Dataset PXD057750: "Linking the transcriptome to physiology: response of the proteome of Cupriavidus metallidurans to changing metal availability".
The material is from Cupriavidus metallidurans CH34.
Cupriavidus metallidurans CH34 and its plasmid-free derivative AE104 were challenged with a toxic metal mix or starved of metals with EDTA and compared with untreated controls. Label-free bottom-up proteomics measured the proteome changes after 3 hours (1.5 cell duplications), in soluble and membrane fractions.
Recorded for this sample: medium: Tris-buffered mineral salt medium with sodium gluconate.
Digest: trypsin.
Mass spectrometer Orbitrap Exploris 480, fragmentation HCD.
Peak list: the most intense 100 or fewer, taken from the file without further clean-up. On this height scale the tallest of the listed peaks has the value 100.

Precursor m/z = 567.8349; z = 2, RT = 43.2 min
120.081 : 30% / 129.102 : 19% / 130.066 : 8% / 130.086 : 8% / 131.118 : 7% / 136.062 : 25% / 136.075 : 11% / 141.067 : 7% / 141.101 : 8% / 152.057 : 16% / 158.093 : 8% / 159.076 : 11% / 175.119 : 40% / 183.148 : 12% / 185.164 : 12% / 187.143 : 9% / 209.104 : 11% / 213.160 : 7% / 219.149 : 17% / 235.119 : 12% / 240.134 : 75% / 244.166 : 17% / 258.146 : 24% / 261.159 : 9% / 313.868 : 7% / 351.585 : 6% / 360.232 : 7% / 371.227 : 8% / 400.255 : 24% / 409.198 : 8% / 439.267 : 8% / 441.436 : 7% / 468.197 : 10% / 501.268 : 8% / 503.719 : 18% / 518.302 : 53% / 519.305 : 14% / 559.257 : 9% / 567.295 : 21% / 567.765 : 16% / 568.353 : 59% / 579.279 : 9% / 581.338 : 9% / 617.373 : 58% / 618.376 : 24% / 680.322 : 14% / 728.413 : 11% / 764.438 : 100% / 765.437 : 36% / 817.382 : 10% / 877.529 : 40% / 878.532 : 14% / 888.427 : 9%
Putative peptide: GTVLFVGTK[+57.0215]R
Confidence in the match: 90%
Other contenders: n/a
Mods: carbamidomethylation on K9 | Elemental formula: C51H87N15O14 | Monoisotopic mass: 1133.6557 Da | Precursor mass error: -0.4 ppm | Share of listed intensity explained: 57% | Measured neutral mass: 1133.655 Da
Fragment annotation: 764.438 -> y6 | 240.134 -> b3-H2O | 617.373 -> b6 | 518.302 -> b5 | 877.529 -> y7 | 175.119 -> y1 | 765.437 -> y6 iso1 | 120.081 -> immonium F | 618.376 -> b6 iso1 | 258.146 -> b3 | 878.532 -> y7 iso1 | 519.305 -> b5 iso1 | 185.164 -> internal VL-CO | 159.076 -> b2 | 261.159 -> internal LF | 439.267 -> y7^2+ | 371.227 -> b4 | 158.093 -> y1-NH3 | 213.160 -> internal VL | 141.067 -> b2-H2O | 360.232 -> y2